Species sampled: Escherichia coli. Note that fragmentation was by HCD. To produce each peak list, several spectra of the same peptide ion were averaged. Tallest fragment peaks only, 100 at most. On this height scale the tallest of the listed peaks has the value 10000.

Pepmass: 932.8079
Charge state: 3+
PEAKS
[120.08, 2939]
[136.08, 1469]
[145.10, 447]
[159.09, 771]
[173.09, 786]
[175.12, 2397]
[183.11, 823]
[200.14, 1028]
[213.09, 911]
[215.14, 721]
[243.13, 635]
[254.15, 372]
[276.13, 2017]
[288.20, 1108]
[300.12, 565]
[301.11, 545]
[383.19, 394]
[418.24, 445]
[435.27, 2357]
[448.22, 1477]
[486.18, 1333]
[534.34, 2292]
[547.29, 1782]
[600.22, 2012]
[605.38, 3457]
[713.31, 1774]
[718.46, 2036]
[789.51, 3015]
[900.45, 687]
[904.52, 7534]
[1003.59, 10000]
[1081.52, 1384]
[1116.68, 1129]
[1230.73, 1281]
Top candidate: TAFQVLEEYPDSGENIVDALAVFLR (0.99)
Modifications: none | Explained intensity: 87% | Backbone bonds with an ion: 14 of 24
Explained peaks: 120.08 [F immonium], 136.08 [Y immonium], 145.10 [a2], 173.09 [b2], 175.12 [y1], 213.09 [int PD], 215.14 [int LE-CO], 243.13 [int LE], 276.13 [int FQ], 288.20 [y2], 300.12 [int PDS], 301.11 [int GEN], 418.24 [y3-NH3], 435.27 [y3], 448.22 [b4], 486.18 [int PDSGE], 534.34 [y4], 547.29 [b5], 600.22 [int PDSGEN], 605.38 [y5], 718.46 [y6], 900.45 [b8-H2O], 904.52 [y8], 1003.59 [y9], 1081.52 [b9], 1116.68 [y10], 1230.73 [y11]